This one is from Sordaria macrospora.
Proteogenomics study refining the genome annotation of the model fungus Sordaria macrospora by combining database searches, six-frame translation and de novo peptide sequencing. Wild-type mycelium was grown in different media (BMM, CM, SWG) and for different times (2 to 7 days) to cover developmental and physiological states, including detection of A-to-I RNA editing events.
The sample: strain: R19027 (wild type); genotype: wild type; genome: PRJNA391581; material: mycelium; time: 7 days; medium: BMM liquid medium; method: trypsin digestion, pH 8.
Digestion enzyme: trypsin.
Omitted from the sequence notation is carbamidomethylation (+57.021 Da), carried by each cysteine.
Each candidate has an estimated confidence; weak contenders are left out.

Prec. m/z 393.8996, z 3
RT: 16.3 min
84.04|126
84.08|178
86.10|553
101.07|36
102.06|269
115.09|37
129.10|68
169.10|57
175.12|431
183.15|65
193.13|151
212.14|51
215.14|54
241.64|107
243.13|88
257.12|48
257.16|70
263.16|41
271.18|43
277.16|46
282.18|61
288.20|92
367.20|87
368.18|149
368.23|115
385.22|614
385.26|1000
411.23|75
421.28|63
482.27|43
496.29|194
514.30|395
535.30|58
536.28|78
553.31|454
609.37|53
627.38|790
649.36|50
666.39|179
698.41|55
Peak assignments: y1 +R 175.12; y2 +L 288.20; y3 +P 385.26; y3^2 193.13; y4 +E 514.30; y5 +L 627.38; y6 +A 698.41; b2 +KQ 257.16; b3 +Q 385.22; b4 +P 482.27; b4^2 241.64; b5 +A 553.31; b5^2 277.16; b6 +L 666.39; y2-17 271.18; y3-17 368.23; y4-18 496.29; y5-18 609.37; b3-18 367.20; b5-18 535.30; b5-17 536.28; b6-17 649.36; int(PA) 169.10; int(LE-28) 215.14; int(LE) 243.13; int(QQ) 257.12; int(PAL) 282.18; imm(E-18) 84.04; imm(K-17) 84.08; imm(L/I) 86.10; imm(Q) 101.07; imm(E) 102.06
Likeliest peptide: KQQPALEPLR (prob. 0.99)
Molecular formula: C52H90N16O15
Monoisotopic mass: 1178.6772 Da
Precursor error: -0.2 ppm
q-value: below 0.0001
Source protein: Telomeric single stranded DNA binding POT1/Cdc13 domain-containing protein (SMACR_02602, A0A8S9A5N0)
Position in protein: 1546-1555
Order not fixed by the main ion series: K1-Q2